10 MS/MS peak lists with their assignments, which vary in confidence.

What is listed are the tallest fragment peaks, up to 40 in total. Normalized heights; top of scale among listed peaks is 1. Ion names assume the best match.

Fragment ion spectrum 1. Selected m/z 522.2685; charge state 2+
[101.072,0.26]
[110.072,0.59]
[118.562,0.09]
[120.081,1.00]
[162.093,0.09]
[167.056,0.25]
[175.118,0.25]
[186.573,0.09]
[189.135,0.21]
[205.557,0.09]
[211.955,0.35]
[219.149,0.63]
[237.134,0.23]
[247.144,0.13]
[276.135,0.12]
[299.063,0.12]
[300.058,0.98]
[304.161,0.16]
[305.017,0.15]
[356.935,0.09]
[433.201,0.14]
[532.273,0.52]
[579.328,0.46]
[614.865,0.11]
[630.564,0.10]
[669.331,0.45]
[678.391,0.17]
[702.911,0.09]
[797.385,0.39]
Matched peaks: no ion series assigned
Peptide call: unidentified

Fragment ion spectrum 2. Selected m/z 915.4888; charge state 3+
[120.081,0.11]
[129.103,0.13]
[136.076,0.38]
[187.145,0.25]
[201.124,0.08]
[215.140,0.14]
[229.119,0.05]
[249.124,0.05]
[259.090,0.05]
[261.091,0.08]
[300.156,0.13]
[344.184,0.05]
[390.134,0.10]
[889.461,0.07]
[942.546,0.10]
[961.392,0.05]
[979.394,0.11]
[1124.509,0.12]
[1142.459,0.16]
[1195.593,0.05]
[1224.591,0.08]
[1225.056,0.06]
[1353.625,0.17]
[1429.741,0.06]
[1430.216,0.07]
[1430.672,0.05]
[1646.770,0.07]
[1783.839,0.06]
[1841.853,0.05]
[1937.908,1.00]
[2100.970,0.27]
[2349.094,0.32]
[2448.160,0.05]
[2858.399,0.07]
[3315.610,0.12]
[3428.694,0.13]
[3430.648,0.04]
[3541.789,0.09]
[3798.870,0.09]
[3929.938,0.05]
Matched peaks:
- immonium Y, 136.076
- y1-H2O, 129.103
- y9, 942.546
- b13-H2O, 1195.593
Peptide call: GLAGLSEEQVAASVIAYE[Methyl]PIWAIGTGK
Estimated probability: 30%

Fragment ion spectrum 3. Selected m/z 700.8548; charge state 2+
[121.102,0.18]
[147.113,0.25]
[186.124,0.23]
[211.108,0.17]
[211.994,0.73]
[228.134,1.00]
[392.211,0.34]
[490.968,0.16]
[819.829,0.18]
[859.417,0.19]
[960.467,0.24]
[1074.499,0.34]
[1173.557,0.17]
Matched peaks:
- b2, 228.134
- y10, 1074.499
- y4, 392.211
- y1, 147.113
- y9, 960.467
- y8, 859.417
- y11, 1173.557
- b2-NH3, 211.108
Peptide call: INVNTEN[Ammonia-loss]QISSAK
Estimated probability: 60%
Alternatives: INVNTENQ[Ammonia-loss]ISSAK (prob. 10%)

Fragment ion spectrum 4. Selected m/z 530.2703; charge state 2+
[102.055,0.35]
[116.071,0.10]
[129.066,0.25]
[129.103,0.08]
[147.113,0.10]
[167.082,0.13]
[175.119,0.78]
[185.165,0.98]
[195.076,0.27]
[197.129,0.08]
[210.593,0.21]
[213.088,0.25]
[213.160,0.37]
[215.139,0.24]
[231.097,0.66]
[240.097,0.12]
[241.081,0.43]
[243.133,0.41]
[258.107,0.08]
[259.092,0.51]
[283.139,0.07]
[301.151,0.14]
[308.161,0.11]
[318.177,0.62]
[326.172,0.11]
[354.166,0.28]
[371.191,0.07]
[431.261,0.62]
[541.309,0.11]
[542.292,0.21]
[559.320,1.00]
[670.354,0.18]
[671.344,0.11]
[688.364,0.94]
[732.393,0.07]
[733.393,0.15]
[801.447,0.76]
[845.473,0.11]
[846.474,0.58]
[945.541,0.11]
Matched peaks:
- y4, 559.320
- y5, 688.364
- y1, 175.119
- y6, 801.447
- a2, 231.097
- y3, 431.261
- y2, 318.177
- b2, 259.092
- b2-H2O, 241.081
- internal EL, 243.133
- a1, 102.055
- b3-H2O, 354.166
- internal EL-CO, 215.139
- y4-NH3, 542.292
- y5-H2O, 670.354
- y2-NH3, 301.151
- internal EQ-H2O, 240.097
- y4-H2O, 541.309
- internal EQ, 258.107
- internal LEQ, 371.191
Peptide call: EELEQIE[Methyl]R
Estimated probability: 90%
Order not fixed by the main ion series: none

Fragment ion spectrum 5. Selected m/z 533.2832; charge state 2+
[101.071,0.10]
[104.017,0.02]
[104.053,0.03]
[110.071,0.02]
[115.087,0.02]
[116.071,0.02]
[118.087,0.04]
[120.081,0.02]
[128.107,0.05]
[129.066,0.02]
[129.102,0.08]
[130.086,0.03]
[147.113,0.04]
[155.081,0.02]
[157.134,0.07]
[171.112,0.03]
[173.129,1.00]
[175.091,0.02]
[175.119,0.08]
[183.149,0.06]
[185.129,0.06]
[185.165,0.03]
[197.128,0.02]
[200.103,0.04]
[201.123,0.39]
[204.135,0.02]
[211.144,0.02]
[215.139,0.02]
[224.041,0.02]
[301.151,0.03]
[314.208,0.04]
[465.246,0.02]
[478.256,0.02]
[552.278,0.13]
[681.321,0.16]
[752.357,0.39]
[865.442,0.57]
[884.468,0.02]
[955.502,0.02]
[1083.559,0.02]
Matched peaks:
- a2, 173.129
- y7, 865.442
- b2, 201.123
- y6, 752.357
- y5, 681.321
- y4, 552.278
- y1, 175.119
- internal IA-CO, 157.134
- internal IA, 185.129
- b3, 314.208
- y2-NH3, 301.151
- immonium F, 120.081
- y3, 465.246
Peptide call: TVIAESFE[Methyl]R
Estimated probability: 90%
Order not fixed by the main ion series: T1-V2, F7-E8

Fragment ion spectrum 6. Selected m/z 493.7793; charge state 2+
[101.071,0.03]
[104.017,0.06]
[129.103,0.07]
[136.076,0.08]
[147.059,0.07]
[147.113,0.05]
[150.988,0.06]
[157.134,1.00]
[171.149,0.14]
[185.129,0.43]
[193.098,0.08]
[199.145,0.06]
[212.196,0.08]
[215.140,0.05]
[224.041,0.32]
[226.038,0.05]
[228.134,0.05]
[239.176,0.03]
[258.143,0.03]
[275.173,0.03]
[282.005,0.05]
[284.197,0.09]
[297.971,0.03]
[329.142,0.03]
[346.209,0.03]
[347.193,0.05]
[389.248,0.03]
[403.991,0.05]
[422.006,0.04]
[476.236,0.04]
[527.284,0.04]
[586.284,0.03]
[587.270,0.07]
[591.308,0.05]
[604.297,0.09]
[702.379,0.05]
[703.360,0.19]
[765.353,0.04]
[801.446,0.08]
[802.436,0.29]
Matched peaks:
- a2, 157.134
- b2, 185.129
- y7, 802.436
- y6, 703.360
- internal VV-CO, 171.149
- y5, 604.297
- b3, 284.197
- y1-H2O, 129.103
- y5-NH3, 587.270
- internal VV, 199.145
- y1, 147.113
- y3, 347.193
- internal VQ, 228.134
- y4, 476.236
- immonium Q, 101.071
- y2-H2O, 258.143
- y5-H2O, 586.284
Peptide call: AIVVQEAQ[Deamidated]K
Estimated probability: 75%

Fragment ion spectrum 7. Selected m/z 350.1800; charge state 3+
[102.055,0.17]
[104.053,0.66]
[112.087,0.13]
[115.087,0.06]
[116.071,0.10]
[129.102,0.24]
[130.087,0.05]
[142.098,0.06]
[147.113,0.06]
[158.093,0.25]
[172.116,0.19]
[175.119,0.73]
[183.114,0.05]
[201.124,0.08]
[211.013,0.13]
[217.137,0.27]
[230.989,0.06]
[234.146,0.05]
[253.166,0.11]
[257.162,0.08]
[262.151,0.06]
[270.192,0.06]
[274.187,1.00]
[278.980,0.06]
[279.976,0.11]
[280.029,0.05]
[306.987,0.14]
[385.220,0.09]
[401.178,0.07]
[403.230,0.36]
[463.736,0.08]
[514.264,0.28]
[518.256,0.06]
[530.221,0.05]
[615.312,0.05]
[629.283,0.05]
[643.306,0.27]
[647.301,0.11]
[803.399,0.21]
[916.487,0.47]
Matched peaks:
- y2, 274.187
- y1, 175.119
- immonium M, 104.053
- y7, 916.487
- y3, 403.230
- internal IRED, 514.264
- a2, 217.137
- y1-NH3, 158.093
- y6, 803.399
- immonium E, 102.055
- immonium R-NH3, 112.087
- y5, 647.301
- y3-H2O, 385.220
- b3^2, 201.124
- y2-NH3, 257.162
- internal RED, 401.178
- y4, 518.256
- internal IR, 270.192
- y5-H2O, 629.283
- internal REDE, 530.221
Peptide call: MIREDEVR at M+1
Estimated probability: 99%
Order not fixed by the main ion series: none

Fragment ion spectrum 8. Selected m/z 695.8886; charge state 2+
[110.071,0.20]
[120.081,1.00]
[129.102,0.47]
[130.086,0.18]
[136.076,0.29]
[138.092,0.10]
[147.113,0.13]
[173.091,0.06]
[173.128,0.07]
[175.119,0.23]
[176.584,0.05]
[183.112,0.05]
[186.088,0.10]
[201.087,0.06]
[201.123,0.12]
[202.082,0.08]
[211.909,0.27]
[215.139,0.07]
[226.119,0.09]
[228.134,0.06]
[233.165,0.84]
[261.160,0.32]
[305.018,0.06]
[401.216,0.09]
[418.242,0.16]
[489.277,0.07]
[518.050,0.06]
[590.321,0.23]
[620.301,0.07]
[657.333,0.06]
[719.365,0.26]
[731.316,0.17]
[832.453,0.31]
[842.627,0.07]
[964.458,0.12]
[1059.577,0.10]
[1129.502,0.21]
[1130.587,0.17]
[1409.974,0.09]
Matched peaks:
- immonium F, 120.081
- a2, 233.165
- b2, 261.160
- y8, 832.453
- y7, 719.365
- y6, 590.321
- y4, 418.242
- internal AN, 186.088
- y10, 1059.577
- y4-NH3, 401.216
- y5, 489.277
- internal NL, 228.134
- internal TA, 173.091
Peptide call: LFANLLETAGATR[Methyl]
Estimated probability: 30%

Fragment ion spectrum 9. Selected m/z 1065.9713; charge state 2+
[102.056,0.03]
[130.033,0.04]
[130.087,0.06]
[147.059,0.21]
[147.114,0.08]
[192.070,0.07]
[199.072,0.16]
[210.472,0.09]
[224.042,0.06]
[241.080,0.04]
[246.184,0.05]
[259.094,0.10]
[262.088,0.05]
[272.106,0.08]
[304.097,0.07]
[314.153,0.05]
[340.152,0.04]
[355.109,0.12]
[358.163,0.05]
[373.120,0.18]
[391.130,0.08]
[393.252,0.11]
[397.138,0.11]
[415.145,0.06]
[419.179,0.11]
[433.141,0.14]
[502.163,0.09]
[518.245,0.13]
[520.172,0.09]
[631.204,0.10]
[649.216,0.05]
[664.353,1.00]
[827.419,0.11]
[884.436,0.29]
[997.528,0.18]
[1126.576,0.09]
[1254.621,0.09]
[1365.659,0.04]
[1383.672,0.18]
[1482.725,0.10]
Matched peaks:
- y5, 664.353
- y7, 884.436
- b3-H2O, 373.120
- y11, 1383.672
- y8, 997.528
- b2-H2O, 199.072
- internal C[+71.0371]EE, 433.141
- internal PC[+71.0371]FV, 518.245
- y6, 827.419
- y3, 393.252
- internal PC[+71.0371]F, 419.179
- internal EE, 259.094
- b5-H2O, 631.204
- y12, 1482.725
- b4, 520.172
- b4-H2O, 502.163
- y10, 1254.621
- y9, 1126.576
- y1, 147.114
- internal PC[+71.0371], 272.106
- b3, 391.130
- internal C[+71.0371]E, 304.097
- y1-NH3, 130.087
- b5, 649.216
- internal SC[+71.0371], 262.088
- internal EEV, 358.163
- y2, 246.184
- y11-H2O, 1365.659
- internal EEV-H2O, 340.152
- a1, 102.056
Peptide call: ESC[+71.0371]EEVEQELGYPC[+71.0371]FVK
Estimated probability: 90%

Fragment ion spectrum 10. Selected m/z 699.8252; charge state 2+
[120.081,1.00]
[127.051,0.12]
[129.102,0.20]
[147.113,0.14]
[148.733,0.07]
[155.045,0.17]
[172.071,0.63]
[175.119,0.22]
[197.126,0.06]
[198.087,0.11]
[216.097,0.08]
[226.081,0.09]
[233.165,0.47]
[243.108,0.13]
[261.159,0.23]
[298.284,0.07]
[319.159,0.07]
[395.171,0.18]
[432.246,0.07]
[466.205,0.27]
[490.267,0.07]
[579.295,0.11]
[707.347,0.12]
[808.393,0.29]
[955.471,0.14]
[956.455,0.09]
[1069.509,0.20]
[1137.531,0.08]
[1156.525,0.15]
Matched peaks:
- immonium F, 120.081
- b2, 172.071
- y7, 808.393
- y4, 466.205
- y1, 175.119
- y9, 1069.509
- y3, 395.171
- b2-NH3, 155.045
- y10, 1156.525
- y8, 955.471
- b3, 243.108
- y6, 707.347
- y5, 579.295
- b3-NH3, 226.081
- internal FTQL, 490.267
Peptide call: GNASNFTQLAGM[Dioxidation]R
Estimated probability: 85%
Order not fixed by the main ion series: G1-N2, G11-M12

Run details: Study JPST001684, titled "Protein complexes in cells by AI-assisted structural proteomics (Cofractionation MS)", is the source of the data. The specimen is from Bacillus subtilis subsp. subtilis str. 168. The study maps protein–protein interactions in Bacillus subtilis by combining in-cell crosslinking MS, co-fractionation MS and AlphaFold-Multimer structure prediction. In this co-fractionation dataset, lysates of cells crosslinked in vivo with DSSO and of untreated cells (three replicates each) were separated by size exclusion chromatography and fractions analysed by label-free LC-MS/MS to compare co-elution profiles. Cleaved with trypsin. The mass spectrometer used for acquisition was Q Exactive.